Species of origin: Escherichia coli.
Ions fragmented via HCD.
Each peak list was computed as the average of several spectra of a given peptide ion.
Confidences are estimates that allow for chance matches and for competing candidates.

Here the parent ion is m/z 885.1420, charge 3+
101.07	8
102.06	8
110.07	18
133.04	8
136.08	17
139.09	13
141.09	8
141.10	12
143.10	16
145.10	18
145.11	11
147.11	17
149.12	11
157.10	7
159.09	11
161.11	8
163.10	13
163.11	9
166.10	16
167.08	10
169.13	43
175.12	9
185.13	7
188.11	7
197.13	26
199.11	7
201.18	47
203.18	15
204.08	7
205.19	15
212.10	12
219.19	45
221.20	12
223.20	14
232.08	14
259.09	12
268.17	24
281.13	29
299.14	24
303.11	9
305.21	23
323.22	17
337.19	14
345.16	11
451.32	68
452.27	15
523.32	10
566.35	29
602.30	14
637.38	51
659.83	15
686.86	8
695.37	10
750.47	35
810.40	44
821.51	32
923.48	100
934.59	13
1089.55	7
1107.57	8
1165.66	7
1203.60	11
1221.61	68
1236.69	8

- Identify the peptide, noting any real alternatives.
  (+304.21)-FAGDDLPSNPVAC(+57.02)ALAIADK(+304.21) (prob. 0.99)

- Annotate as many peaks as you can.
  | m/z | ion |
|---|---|
| 923.48 | b6 |
| 1221.61 | b9 |
| 451.32 | y1 |
| 637.38 | y3 |
| 810.40 | b5 |
| 169.13 | internal-PV-CO |
| 750.47 | y4 |
| 821.51 | y5 |
| 566.35 | y2 |
| 281.13 | internal-PSN-H2O |
| 197.13 | internal-PV |
| 299.14 | internal-PSN |
| 268.17 | internal-PVA |
| 305.21 | tag ion |
| 232.08 | internal-AC(+57.02) |
| 934.59 | y6 |
| 212.10 | internal-NP |
| 1203.60 | b9-H2O |
| 345.16 | internal-C(+57.02)AL |
| 695.37 | b4 |
| 523.32 | b2 |
| 303.11 | internal-AC(+57.02)A |
| 1107.57 | b8 |
| 133.04 | imm C(cam) |
| 1236.69 | y9 |
| 1089.55 | b8-H2O |
| 204.08 | internal-AC(+57.02)-CO |
| 185.13 | internal-AL |
| 1165.66 | y8 |

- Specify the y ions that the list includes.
  y1, y2, y3, y4, y5, y6, y8 and y9.

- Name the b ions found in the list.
  b2, b4, b5, b6, b8 and b9.

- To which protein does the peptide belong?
  Glycine--tRNA ligase beta subunit (glyS, P00961), residues 438 to 457.